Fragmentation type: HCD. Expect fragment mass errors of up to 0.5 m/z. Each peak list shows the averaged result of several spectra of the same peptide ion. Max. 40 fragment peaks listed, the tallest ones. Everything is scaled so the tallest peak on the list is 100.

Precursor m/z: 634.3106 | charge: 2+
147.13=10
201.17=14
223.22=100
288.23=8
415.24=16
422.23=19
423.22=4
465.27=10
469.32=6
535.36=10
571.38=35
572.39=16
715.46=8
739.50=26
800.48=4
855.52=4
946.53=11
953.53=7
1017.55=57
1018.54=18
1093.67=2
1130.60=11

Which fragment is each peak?
147.13: y(1)
223.22: a(2)
422.23: y(3)
423.22: y(3) isotope
469.32: b(4)
535.36: y(4)
715.46: b(6)-H2O
946.53: y(7)
1017.55: y(8)
1018.54: y(8) isotope
1093.67: a(9)
1130.60: y(9)

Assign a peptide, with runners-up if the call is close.
- HIAFYTIDC(cam)K [0.98]

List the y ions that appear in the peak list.
y1, y3, y4, y7, y8 and y9.